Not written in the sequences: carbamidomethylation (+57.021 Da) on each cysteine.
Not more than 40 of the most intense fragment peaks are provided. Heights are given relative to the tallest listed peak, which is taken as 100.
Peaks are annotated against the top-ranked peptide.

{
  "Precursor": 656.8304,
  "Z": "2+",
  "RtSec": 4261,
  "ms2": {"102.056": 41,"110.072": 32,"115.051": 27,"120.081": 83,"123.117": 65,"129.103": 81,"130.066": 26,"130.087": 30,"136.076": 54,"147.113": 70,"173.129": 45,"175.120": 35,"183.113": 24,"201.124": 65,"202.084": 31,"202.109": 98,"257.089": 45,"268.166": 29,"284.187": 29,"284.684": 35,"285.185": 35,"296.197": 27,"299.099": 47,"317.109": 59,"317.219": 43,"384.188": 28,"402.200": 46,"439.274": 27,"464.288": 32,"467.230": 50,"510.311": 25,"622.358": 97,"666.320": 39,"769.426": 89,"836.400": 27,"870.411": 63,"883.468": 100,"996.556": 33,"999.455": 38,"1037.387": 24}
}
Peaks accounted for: 120.08 -> Imm-F, 201.12 -> b2, 870.41 -> y8, 173.13 -> a2, 102.06 -> Imm-E, 666.32 -> y6, 999.46 -> y9, 175.12 -> y1, 296.20 -> b3-H2O, 183.11 -> b2-H2O
Peptide call: ISLQ[Deamidated]GFGTFEGR
Confidence: 0.90
Molecular formula: C59H89N15O19; Calculated mass: 1311.6459 Da; Precursor error: +0.3 ppm; Species: Ectocarpus siliculosus; Observed mass: 1311.646 Da

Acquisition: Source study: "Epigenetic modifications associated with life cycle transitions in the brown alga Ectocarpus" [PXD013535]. In terms of species, the sample is from Ectocarpus siliculosus. Recorded for this sample: strain: Ec32; material: histones from isolated nuclei; extract: acid-extracted histones, SDS-PAGE gel band, protease digest. Proteins were subjected to digestion with trypsin. Run on Q Exactive HF-X, fragmented with HCD.